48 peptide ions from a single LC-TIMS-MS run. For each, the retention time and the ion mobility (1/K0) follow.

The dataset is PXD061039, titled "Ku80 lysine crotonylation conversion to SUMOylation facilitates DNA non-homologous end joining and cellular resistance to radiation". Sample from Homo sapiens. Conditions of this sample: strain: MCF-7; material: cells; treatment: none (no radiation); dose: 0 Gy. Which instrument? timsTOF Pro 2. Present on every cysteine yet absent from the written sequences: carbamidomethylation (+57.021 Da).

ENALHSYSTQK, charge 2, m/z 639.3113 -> 1/K0 0.943, RT 4.2 min
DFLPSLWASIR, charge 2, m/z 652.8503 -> 1/K0 0.957, RT 79.4 min
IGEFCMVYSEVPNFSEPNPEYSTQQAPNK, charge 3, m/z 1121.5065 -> 1/K0 1.049, RT 69.5 min
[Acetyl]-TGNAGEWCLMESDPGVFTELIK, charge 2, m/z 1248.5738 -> 1/K0 1.308, RT 86.5 min
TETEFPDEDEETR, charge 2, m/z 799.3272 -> 1/K0 1.017, RT 16.6 min
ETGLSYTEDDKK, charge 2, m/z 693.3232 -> 1/K0 0.981, RT 6.8 min
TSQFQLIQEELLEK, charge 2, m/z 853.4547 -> 1/K0 1.104, RT 64.9 min
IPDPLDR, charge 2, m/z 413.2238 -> 1/K0 0.796, RT 30.0 min
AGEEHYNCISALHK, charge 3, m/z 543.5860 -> 1/K0 0.817, RT 8.7 min
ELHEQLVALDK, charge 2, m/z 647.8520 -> 1/K0 0.970, RT 23.5 min
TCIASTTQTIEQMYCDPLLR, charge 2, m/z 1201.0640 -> 1/K0 1.292, RT 70.9 min
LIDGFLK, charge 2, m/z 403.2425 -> 1/K0 0.761, RT 41.2 min
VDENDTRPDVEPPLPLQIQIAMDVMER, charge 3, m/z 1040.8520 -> 1/K0 1.048, RT 82.9 min
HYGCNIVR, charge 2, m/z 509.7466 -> 1/K0 0.861, RT 5.6 min
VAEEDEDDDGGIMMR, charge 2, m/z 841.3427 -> 1/K0 1.053, RT 24.0 min
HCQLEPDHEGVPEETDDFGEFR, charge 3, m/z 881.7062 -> 1/K0 0.961, RT 35.4 min
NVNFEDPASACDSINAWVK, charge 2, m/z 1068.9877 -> 1/K0 1.210, RT 60.5 min
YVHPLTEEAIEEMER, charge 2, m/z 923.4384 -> 1/K0 1.135, RT 40.7 min
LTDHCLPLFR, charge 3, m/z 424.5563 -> 1/K0 0.765, RT 33.1 min
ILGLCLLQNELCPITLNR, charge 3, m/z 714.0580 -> 1/K0 0.941, RT 82.5 min
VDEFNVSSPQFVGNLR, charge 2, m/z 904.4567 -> 1/K0 1.108, RT 53.9 min
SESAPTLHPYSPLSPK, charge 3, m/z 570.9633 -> 1/K0 0.949, RT 27.2 min
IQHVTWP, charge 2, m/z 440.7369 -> 1/K0 0.791, RT 25.6 min
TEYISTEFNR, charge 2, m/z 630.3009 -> 1/K0 0.952, RT 25.1 min
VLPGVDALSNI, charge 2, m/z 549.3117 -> 1/K0 0.881, RT 68.5 min
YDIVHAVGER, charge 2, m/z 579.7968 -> 1/K0 0.905, RT 19.4 min
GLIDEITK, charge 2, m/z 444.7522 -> 1/K0 0.798, RT 35.8 min
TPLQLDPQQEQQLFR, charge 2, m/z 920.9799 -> 1/K0 1.124, RT 53.4 min
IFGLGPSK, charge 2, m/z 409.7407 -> 1/K0 0.767, RT 30.3 min
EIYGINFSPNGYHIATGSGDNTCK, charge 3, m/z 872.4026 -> 1/K0 0.992, RT 49.2 min
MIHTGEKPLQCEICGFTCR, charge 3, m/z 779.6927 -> 1/K0 0.915, RT 31.2 min
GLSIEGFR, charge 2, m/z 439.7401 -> 1/K0 0.806, RT 32.8 min
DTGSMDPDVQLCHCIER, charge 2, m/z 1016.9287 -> 1/K0 1.166, RT 33.3 min
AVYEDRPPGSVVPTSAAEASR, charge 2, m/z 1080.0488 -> 1/K0 1.271, RT 24.6 min
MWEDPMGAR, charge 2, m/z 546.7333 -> 1/K0 0.868, RT 27.5 min
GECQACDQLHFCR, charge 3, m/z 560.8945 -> 1/K0 0.856, RT 14.3 min
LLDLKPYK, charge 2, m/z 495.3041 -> 1/K0 0.878, RT 22.4 min
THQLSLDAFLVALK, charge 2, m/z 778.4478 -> 1/K0 1.072, RT 72.2 min
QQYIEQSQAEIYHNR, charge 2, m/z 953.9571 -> 1/K0 1.148, RT 16.8 min
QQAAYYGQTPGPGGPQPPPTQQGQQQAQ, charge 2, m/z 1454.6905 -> 1/K0 1.332, RT 27.0 min
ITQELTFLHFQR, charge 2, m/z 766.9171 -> 1/K0 1.083, RT 46.9 min
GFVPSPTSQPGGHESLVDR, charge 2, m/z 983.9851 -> 1/K0 1.153, RT 28.0 min
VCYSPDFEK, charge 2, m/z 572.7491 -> 1/K0 0.892, RT 19.1 min
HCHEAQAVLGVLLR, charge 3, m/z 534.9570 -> 1/K0 0.855, RT 38.1 min
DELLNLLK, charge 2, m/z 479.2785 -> 1/K0 0.833, RT 58.4 min
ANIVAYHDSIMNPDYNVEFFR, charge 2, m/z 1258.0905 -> 1/K0 1.328, RT 62.6 min
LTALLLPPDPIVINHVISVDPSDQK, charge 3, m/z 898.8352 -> 1/K0 1.024, RT 79.8 min
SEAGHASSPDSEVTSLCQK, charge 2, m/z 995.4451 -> 1/K0 1.146, RT 12.5 min